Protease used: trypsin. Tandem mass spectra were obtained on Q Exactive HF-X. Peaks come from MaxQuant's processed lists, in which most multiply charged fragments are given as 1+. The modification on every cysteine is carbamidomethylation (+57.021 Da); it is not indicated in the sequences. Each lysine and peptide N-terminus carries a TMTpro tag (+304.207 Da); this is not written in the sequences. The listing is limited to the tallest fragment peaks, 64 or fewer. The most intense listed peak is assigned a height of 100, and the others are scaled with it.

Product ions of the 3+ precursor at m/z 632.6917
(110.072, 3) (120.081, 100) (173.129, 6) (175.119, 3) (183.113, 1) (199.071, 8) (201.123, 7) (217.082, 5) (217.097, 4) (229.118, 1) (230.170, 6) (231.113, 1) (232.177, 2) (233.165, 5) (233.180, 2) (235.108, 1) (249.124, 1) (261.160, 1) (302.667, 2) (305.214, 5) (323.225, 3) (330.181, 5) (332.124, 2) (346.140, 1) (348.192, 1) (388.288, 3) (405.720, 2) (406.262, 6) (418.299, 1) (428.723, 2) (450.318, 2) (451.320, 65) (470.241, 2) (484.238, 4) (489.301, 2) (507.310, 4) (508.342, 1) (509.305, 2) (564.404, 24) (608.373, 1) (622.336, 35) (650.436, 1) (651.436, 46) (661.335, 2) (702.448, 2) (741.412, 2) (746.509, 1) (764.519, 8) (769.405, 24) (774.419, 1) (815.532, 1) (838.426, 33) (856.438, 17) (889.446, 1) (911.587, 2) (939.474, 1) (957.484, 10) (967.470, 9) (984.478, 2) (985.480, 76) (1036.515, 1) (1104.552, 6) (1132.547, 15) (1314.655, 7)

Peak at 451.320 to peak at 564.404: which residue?
Spacing 113.084 -> leucine or isoleucine (L/I), residue mass 113.084.

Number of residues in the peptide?
Its length is 11 residues.

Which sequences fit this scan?
TTDFSEFLSIK
Posterior probability: 0.99
Competing matches: nothing close

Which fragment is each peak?
451.320 -> y1, 564.404 -> y2, 651.436 -> y3, 764.519 -> y4, 911.587 -> y5, 406.262 -> b1, 507.310 -> b2, 622.336 -> b3, 769.405 -> b4, 856.438 -> b5, 985.480 -> b6, 1132.547 -> b7, 746.509 -> y4-H2O, 489.301 -> b2-H2O, 838.426 -> b5-H2O, 967.470 -> b6-H2O, 1314.655 -> b9-H2O, 741.412 -> a4, 957.484 -> a6, 1104.552 -> a7, 173.129 -> int. LS-CO, 183.113 -> int. LS-H2O, 199.071 -> int. TD-H2O, 201.123 -> int. LS, 217.082 -> int. TD, 217.097 -> int. FS-H2O, 233.165 -> int. FL-CO, 235.108 -> int. FS, 261.160 -> int. FL, 330.181 -> int. FLS-H2O, 348.192 -> int. FLS, 120.081 -> imm(F), 305.214 -> cleaved tag

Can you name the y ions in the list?
y1, y2, y3, y4 and y5.

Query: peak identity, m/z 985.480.
You are looking at b6 at m/z 985.480, which corresponds to the first 6 residues (TTDFSE), charge 1+.

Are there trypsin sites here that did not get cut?
Missed cleavages: none.